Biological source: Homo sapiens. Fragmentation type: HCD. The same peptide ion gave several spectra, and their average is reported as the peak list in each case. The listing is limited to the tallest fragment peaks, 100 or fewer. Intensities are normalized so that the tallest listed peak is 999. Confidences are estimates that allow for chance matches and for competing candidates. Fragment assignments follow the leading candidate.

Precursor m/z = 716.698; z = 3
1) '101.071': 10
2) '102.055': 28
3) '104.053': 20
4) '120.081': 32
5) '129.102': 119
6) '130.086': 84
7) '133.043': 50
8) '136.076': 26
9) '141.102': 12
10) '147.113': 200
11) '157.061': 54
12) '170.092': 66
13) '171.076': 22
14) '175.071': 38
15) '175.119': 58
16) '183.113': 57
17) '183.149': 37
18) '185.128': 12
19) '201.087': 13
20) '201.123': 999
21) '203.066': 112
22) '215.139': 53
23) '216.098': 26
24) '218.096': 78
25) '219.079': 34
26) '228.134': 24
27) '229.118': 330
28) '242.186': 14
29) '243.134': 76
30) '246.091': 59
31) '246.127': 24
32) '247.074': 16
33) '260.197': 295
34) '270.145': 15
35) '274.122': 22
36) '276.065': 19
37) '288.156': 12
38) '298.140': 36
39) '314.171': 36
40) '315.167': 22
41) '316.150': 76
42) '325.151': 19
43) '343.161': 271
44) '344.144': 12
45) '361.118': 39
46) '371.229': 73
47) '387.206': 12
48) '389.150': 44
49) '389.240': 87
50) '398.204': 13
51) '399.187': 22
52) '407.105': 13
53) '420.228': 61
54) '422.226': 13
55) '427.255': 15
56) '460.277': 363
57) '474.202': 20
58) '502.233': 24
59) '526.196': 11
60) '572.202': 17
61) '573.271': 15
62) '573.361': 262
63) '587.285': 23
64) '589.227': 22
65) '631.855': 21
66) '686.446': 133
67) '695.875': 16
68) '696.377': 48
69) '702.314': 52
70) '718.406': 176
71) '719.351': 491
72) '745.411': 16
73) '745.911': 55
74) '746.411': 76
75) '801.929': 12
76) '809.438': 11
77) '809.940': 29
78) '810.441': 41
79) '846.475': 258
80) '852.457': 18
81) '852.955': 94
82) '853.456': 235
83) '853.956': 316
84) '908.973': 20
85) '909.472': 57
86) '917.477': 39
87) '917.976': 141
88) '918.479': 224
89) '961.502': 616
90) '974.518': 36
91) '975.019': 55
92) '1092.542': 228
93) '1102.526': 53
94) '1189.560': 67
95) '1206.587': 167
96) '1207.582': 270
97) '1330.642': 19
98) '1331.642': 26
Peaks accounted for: imm. E 102.055, imm. M 104.053, y1-18 129.102, y1-17 130.086, imm. C(cam) 133.043, y1 147.113, b2 242.186, y2 260.197, int IAE 314.171, int LDN 343.161, int NMD 361.118, y3-18 371.229, int C[Carbamidomethyl]II 387.206, int DC[Carbamidomethyl]I 389.150, y3 389.240, int MDC[Carbamidomethyl] 407.105, int IIAE 427.255, y4 460.277, int DLNM 474.202, int DC[Carbamidomethyl]II 502.233, y5 573.361, y6 686.446, b6-18 696.377, y7 846.475, y8 961.502, y9 1092.542, y10-17 1189.560, y10 1206.587
Top hit: KLDNSRDLNMDC[Carbamidomethyl]IIAEIK, very strong, 99%
Modified residues: carbamidomethylation on C12 | Formula: C89H154N26O31S2 | Bond coverage: 11 of 17